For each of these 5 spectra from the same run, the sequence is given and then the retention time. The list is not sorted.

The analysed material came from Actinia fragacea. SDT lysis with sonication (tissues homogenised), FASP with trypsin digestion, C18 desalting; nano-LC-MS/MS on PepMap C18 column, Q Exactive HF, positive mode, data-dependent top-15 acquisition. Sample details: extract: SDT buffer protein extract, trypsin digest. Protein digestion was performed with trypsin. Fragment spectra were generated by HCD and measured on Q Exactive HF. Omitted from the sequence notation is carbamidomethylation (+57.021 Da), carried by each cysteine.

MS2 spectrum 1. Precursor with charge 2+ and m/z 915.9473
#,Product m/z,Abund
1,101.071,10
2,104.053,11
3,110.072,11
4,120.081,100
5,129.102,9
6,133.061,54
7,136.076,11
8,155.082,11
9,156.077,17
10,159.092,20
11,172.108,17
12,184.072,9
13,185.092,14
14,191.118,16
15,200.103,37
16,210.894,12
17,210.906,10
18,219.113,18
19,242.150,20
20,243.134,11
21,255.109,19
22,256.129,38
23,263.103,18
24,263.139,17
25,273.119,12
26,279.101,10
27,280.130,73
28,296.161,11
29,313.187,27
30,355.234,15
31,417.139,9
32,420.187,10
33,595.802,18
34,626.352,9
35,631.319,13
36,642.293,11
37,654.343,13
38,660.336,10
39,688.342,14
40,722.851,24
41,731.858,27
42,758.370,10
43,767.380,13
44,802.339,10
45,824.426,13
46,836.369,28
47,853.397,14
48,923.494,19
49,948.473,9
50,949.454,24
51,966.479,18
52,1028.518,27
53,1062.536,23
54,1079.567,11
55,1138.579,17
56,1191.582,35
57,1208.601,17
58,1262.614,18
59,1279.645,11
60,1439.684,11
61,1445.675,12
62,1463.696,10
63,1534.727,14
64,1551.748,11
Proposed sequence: QALTNMGHILEAGGSAFN, 0.99
Fragment ions:
F immonium	120.081
y2	280.130
y1	133.061
b2	200.103
b11-NH3	1191.582
b8-NH3	836.369
b3	313.187
b15-H2O++	731.858
b9-NH3	949.454
b10-NH3	1062.536
y2-NH3	263.103
b11-H2O++	595.802
AF internal	219.113
b12-NH3	1262.614
b9	966.479
b11	1208.601
a2	172.108
AF-CO internal	191.118
b16-NH3	1534.727
b8	853.397
b14-H2O++	688.342
b12-H2O++	631.319
b16-H2O++	767.380
AGGS internal	273.119
b10	1079.567
M immonium	104.053
b12	1279.645
LE internal	243.134
b16	1551.748
b3-NH3	296.161
b6-NH3	642.293
H immonium	110.072
a1	101.071
b15-NH3	1463.696
y4-H2O	420.187
b9-H2O	948.473
RT: 61.6 min

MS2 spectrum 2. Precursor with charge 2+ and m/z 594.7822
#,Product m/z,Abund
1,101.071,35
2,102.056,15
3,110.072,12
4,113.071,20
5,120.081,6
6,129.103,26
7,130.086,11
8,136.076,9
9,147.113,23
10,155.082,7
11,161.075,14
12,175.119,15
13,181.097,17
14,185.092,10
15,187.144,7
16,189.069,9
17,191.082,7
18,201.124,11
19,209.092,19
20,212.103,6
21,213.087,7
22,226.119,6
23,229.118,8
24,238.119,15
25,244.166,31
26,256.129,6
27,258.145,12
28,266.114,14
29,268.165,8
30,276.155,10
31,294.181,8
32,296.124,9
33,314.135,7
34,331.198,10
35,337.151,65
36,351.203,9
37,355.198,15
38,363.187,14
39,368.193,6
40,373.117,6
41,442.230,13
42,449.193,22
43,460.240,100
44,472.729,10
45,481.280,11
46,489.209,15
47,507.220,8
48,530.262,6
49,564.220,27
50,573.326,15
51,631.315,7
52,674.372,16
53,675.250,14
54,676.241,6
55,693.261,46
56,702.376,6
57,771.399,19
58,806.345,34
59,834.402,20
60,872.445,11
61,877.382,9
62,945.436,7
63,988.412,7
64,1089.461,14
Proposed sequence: EPQCTLPSEK, 0.99
Fragment ions:
y4	460.240
b3-H2O	337.151
Q immonium	101.071
y1-H2O	129.103
y1	147.113
y7	834.402
b2-H2O	209.092
y6	674.372
y5	573.326
a1	102.056
y3	363.187
y4-H2O	442.230
y2-H2O	258.145
y1-NH3	130.086
y2	276.155
y8-H2O++	472.729
PSE-H2O internal	296.124
y8-NH3	945.436
PSE internal	314.135
y9++	530.262
RT: 18.6 min

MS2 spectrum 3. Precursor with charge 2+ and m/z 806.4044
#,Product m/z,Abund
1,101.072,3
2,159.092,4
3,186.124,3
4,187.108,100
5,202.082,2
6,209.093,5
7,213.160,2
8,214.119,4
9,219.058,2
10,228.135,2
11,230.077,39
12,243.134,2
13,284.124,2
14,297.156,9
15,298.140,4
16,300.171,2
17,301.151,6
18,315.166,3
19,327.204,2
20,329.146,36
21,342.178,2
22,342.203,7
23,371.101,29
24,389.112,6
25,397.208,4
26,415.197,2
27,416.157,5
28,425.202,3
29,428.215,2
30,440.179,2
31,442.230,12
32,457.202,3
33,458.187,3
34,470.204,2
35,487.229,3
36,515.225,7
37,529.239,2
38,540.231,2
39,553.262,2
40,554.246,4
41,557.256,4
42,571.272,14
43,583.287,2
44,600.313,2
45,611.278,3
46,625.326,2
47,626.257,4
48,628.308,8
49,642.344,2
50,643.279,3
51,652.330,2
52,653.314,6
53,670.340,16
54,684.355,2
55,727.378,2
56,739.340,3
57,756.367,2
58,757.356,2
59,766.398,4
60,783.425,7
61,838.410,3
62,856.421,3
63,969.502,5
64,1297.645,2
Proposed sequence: DNVIEVLWDNVQPA, 0.99
Fragment ions:
y2	187.108
b2	230.077
b3	329.146
b6	670.340
b5	571.272
b4	442.230
y3-H2O	297.156
VIE internal	342.203
WDNV internal	515.225
b7	783.425
b6-NH3	653.314
a3	301.151
WDN internal	416.157
b8	969.502
y3-NH3	298.140
W immonium	159.092
b5-NH3	554.246
NV internal	214.119
y4-NH3	397.208
b7-NH3	766.398
DNVQ internal	457.202
Q immonium	101.072
y3	315.166
b4-NH3	425.202
NV-CO internal	186.124
LWD internal	415.197
LW internal	300.171
LWDN internal	529.239
a6	642.344
IE internal	243.134
VI internal	213.160
NVQ internal	342.178
a2	202.082
b5-H2O	553.262
b11	1297.645
b6-H2O	652.330
VQ internal	228.135
NVI internal	327.204
RT: 77.9 min

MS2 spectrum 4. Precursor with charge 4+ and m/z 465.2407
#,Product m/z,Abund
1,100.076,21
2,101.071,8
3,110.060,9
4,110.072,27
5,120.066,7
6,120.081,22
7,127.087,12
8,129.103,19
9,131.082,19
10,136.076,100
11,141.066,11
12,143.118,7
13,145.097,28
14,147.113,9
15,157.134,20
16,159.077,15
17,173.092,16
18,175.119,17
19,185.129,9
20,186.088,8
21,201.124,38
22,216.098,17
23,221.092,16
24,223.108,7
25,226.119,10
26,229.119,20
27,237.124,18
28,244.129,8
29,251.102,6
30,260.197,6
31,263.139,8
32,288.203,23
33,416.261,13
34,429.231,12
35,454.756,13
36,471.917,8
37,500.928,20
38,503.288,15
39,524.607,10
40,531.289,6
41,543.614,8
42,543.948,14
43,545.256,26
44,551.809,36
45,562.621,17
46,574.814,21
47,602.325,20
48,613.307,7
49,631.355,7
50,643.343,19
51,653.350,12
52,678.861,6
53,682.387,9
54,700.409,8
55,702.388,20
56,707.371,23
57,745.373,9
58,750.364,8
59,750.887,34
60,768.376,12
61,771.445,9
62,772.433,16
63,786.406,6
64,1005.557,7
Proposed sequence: ATGGASGAHFYRPPAELR, 0.99
Fragment ions:
Y immonium	136.076
y13++	750.887
a2	145.097
H immonium	110.072
y2	288.203
y12++	707.371
F immonium	120.081
y9++	574.814
y13+++	500.928
y10++	643.343
TG-CO internal	131.082
y16+++	562.621
TGG internal	216.098
y1	175.119
b2	173.092
TG internal	159.077
y15+++ iso1	543.948
y10+++	429.231
TG-H2O internal	141.066
y14+++	524.607
y6	682.387
y15+++	543.614
GGA internal	186.088
y12+++	471.917
y14++	786.406
y11++	678.861
RT: 26.0 min

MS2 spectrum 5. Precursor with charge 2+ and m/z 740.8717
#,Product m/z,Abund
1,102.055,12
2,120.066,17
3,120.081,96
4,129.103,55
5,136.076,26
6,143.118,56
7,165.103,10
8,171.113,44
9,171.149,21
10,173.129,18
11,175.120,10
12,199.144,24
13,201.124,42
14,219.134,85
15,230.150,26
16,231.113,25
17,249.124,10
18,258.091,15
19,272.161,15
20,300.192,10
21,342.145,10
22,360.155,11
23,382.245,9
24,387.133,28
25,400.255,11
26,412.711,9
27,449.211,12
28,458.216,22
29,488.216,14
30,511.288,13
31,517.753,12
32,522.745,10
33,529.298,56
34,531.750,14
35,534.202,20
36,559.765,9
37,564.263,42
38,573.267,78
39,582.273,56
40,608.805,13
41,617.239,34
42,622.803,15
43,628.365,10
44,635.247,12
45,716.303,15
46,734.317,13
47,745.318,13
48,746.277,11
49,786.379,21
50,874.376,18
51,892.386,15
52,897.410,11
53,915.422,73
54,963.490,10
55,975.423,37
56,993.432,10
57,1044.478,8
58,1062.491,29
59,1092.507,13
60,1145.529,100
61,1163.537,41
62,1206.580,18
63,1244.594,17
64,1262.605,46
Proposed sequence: GLTKEPCEFTVVT, 0.99
Fragment ions:
b10-H2O	1145.529
F immonium	120.081
y2	219.134
b10-H2O++	573.267
b8	915.422
a2	143.118
b5	529.298
b10++	582.273
b11	1262.605
b2	171.113
y2-H2O	201.124
b10	1163.537
b9	1062.491
EPC internal	387.133
TK internal	230.150
FT-H2O internal	231.113
VV internal	199.144
b8++	458.216
b7	786.379
VV-CO internal	171.149
PCEF internal	534.202
y1	120.066
b11-H2O	1244.594
b3	272.161
PC internal	258.091
b11-H2O++	622.803
b9++	531.750
PCEFTV internal	734.317
b5-H2O	511.288
b8-H2O++	449.211
PCEFT internal	635.247
y1-H2O	102.055
b4	400.255
b8-H2O	897.410
FT internal	249.124
y3-H2O	300.192
b9-H2O++	522.745
b4-H2O	382.245
b9-H2O	1044.478
RT: 45.6 min